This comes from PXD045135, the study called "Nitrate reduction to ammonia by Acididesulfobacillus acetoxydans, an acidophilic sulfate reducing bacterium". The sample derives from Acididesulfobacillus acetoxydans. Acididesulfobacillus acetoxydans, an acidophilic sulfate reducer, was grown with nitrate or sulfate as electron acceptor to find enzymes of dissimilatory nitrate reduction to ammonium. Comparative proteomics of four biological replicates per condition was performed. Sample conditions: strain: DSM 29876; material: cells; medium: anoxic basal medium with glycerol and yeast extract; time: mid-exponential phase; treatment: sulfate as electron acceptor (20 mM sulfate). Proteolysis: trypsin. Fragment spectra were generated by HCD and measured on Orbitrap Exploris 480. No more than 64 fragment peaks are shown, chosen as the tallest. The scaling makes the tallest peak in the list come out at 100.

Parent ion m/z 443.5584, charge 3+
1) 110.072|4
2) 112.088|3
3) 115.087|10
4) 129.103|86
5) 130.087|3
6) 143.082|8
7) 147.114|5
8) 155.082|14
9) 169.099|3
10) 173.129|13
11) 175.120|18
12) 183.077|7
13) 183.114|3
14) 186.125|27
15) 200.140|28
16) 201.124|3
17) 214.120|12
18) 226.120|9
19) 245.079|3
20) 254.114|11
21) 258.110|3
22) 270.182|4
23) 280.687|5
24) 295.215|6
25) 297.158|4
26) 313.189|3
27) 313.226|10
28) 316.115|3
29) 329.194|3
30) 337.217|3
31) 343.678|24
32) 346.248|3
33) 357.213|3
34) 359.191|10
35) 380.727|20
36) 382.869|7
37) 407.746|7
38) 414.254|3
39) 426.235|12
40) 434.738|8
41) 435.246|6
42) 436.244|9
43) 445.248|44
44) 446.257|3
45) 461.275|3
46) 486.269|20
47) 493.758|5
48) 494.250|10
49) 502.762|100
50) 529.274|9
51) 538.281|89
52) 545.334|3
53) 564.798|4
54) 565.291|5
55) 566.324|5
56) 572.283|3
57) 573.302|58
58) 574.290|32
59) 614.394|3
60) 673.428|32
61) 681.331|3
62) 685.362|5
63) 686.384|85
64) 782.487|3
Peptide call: (pyro)-QAAADEAEKTRR
Confidence: 0.99
Precursor error: +4.0 ppm
Explained intensity: 42%
Backbone bonds with an ion: 7 of 11
Protein match: Small acid-soluble spore protein, alpha/beta-type, conserved site (DEACI_0550, A0A8S0W237)
Residues: 454-465
Species: Acididesulfobacillus acetoxydans
Peak labels: immonium R-NH3 = 112.088 | a2+ = 155.082 | y1+ = 175.120 | b2+ = 183.077 | AAA internal = 214.120 | a3+ = 226.120 | b3+ = 254.114 | AAD internal = 258.110 | y4++ = 280.687 | ADE internal = 316.115 | y9+++ = 359.191 | y6++ = 380.727 | y10+++ = 382.869 | y7-H2O++ = 436.244 | y7++ = 445.248 | y8-H2O++ = 493.758 | y8-NH3++ = 494.250 | y8++ = 502.762 | y9-H2O++ = 529.274 | y9++ = 538.281 | y10-H2O++ = 564.798 | y10-NH3++ = 565.291
Further peaks fit a co-eluting peptide: AKISPVDR (2+, m/z 443.26): b2+ = 200.140 | b3+ = 313.226 | y4+ = 486.269 | y5+ = 573.302 | y6+ = 686.384